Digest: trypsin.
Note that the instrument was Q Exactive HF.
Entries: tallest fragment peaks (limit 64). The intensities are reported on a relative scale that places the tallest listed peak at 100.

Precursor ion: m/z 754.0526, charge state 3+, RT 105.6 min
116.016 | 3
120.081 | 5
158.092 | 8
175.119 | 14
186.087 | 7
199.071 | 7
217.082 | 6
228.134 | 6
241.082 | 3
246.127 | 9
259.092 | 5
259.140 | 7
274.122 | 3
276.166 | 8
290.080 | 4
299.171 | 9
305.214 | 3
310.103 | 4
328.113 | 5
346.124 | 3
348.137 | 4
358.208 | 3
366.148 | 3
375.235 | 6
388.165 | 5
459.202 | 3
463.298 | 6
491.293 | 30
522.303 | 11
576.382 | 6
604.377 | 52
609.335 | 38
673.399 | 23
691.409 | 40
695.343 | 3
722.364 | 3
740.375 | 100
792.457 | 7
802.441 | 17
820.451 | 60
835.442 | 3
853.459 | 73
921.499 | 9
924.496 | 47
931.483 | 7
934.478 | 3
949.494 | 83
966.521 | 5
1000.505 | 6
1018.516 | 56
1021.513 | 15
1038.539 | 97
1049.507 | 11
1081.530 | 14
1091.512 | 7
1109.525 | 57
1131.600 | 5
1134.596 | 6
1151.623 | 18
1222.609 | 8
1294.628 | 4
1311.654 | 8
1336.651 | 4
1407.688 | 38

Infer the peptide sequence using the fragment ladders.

At charge 3+, a precursor m/z of 754.0526 gives a neutral mass of 2259.136 Da.

The y-ion series, read from the C-terminus, with a start of 19.018 (water plus a proton):
y1 175.119: +156.101 = R
y2 276.166: +101.047 = T
y3 375.235: +99.069 = V
y4 522.303: +147.068 = F
y5 609.335: +87.032 = S
y6 740.375: +131.040 = M
y7 853.459: +113.084 = L/I
y8 924.496: +71.037 = A
y9 1038.539: +114.043 = N
y10 1151.623: +113.084 = L/I
y11 1311.654: +160.031 = C(+57.02)
From the last y ion to the whole peptide (MH+): 948.49 = a stretch that the mass alone does not identify

b series, N-terminal residue first, counted from a proton (1.007):
b1 491.293: +490.286 = W with the terminal +304.21
b2 604.377: +113.084 = L/I
b3 691.409: +87.032 = S
b4 820.451: +129.042 = E
b5 949.494: +129.043 = E
b6 1109.525: +160.031 = C(+57.02)
b7 1222.609: +113.084 = L/I
b8 1336.651: +114.042 = N
b9 1407.688: +71.037 = A

Match: (tmtpro)-WLSEEC(cam)INAIMSFVTR, calculated mass 2259.135 Da. The masses do not tell L from I, so that choice is not read from the ladders.

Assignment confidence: 99%
Fragment matches: {"175.119": "y1", "276.166": "y2", "375.235": "y3", "522.303": "y4", "609.335": "y5", "740.375": "y6", "853.459": "y7", "924.496": "y8", "1038.539": "y9", "1151.623": "y10", "1311.654": "y11", "491.293": "b1", "604.377": "b2", "691.409": "b3", "820.451": "b4", "949.494": "b5", "1109.525": "b6", "1222.609": "b7", "1336.651": "b8", "1407.688": "b9", "158.092": "y1-NH3", "259.140": "y2-NH3", "358.208": "y3-NH3", "722.364": "y6-H2O", "835.442": "y7-H2O", "1021.513": "y9-NH3", "1134.596": "y10-NH3", "1294.628": "y11-NH3", "673.399": "b3-H2O", "802.441": "b4-H2O", "931.483": "b5-H2O", "1091.512": "b6-H2O", "463.298": "a1", "576.382": "a2", "792.457": "a4", "921.499": "a5", "1081.530": "a6", "186.087": "NA internal", "199.071": "SE-H2O internal", "217.082": "SE internal", "228.134": "IN internal", "241.082": "EE-H2O internal", "246.127": "C(cam)I-CO internal", "259.092": "EE internal", "274.122": "C(cam)I internal", "290.080": "EC(cam) internal", "299.171": "INA internal", "328.113": "SEE-H2O internal", "346.124": "SEE internal", "348.137": "MSF-H2O internal", "366.148": "MSF internal", "388.165": "C(cam)IN internal", "459.202": "C(cam)INA internal", "120.081": "imm. F", "305.214": "tag ion"}